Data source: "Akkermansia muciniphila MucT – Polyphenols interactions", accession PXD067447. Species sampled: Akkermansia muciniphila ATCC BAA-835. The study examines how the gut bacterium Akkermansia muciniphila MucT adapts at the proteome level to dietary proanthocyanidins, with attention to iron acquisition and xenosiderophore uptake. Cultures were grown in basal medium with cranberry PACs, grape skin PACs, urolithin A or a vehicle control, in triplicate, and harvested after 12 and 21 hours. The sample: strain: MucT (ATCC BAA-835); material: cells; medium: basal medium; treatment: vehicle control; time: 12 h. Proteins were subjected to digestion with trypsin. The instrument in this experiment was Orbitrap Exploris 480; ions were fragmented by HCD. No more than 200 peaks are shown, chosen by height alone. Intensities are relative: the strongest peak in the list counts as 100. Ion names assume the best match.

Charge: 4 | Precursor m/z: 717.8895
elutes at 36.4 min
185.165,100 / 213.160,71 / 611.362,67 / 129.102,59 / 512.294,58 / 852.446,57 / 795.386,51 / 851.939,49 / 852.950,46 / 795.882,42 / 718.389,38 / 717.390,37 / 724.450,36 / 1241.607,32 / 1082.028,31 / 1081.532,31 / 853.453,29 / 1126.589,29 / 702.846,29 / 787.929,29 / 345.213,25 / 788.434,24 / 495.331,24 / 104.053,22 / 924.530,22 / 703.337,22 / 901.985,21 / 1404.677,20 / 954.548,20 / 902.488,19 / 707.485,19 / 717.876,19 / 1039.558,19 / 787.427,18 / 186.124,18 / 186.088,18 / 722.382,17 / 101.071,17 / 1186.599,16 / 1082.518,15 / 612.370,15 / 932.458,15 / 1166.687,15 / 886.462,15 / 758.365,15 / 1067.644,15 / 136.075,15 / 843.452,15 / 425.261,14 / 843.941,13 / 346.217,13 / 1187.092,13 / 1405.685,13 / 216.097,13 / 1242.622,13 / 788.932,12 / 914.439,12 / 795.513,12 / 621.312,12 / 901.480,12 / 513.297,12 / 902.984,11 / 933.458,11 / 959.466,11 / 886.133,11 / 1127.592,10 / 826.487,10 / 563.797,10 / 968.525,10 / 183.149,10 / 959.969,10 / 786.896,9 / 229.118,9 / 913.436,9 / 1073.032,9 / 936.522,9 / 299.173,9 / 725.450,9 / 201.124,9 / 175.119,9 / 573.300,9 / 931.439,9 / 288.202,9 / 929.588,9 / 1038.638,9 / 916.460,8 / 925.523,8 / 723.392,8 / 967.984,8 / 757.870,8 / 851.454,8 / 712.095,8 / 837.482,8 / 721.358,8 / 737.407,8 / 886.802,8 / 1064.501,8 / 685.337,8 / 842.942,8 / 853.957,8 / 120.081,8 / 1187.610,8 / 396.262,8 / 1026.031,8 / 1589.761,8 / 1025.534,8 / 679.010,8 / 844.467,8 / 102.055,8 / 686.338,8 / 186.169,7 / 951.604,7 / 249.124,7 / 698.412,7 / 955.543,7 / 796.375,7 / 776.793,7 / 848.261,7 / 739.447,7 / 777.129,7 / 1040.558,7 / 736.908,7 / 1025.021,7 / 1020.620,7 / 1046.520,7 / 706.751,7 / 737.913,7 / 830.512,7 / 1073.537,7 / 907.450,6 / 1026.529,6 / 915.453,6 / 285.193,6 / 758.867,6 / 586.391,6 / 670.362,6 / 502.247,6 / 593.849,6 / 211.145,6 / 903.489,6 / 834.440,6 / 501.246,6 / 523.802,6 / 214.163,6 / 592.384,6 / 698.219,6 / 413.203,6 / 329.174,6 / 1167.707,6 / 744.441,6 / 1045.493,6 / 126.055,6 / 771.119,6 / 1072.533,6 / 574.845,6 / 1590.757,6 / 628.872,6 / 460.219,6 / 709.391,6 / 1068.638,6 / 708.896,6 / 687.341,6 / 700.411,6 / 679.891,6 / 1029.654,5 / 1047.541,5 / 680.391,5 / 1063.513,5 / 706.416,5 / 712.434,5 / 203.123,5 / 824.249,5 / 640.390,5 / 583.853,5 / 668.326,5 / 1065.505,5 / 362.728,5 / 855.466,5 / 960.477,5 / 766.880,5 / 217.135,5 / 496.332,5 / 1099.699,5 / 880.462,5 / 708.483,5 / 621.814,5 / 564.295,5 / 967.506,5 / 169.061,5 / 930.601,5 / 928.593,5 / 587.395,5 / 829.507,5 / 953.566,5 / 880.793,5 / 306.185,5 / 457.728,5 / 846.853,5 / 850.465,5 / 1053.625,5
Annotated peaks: immonium Q (101.071), immonium E (102.055), immonium F (120.081), immonium Y (136.075), y1 (175.119), internal PI-CO (183.149), a2 (185.165), internal GQ (186.088), internal GK (186.124), a2 iso1 (186.169), internal PI (211.145), b2 (213.160), b2 iso1 (214.163), internal SQ (216.097), internal VGK (285.193), y2 (288.202), internal QLG (299.173), y5^2+ (306.185), y6^2+ (362.728), internal GKPI (396.262), y3 (425.261), internal PFSQ (460.219), y4 (512.294), y4 iso1 (513.297), y10^2+ (563.797), y10^2+ iso1 (564.295), internal PFSQL (573.300), b11-H2O^2+ (574.845), b11^2+ (583.853), y5 (611.362), y5 iso1 (612.370), y11^2+ (621.312), y11^2+ iso1 (621.814), b12^2+ (640.390), internal PIPFSQ (670.362), y12^2+ (702.846), b7 (707.485), b7 iso1 (708.483), y19^3+ (721.358), y6 (724.450), y6 iso1 (725.450), y13-H2O^2+ (757.870), y13-NH3^2+ (758.365), y13-NH3^2+ iso1 (758.867), y13^2+ (766.880), y14^2+ (795.386), y14^2+ iso1 (795.882), y24^3+ (886.133), y24^3+ iso1 (886.462), y24^3+ iso2 (886.802), y16-NH3^2+ (907.450), y8 (924.530), b9 (951.604), y17^2+ (959.466), y17^2+ iso1 (959.969), y17^2+ iso2 (960.477), b10-H2O (1020.620), b10 (1038.638), y9 (1039.558), y9 iso1 (1040.558), y19-H2O^2+ (1072.533), y19-H2O^2+ iso1 (1073.032), y19-H2O^2+ iso2 (1073.537), y19^2+ (1081.532), y19^2+ iso1 (1082.028), y10 (1126.589), y10 iso1 (1127.592), b11 (1166.687), y21^2+ (1186.599), y21^2+ iso1 (1187.092), y11 (1241.607), y12 (1404.677), y12 iso1 (1405.685), y14 (1589.761), y14 iso1 (1590.757)
Sequences that fit:
1. IVVGKPIPFSQLGQYDSDEAIVSHLR: 99%
Formula: C130H206N34O39; Monoisotopic mass: 2867.5181 Da; Backbone bonds with an ion: 19 of 25; Protein: Phospholipid/glycerol acyltransferase (Amuc_0593, B2UPF3); Protein's organism: Akkermansia muciniphila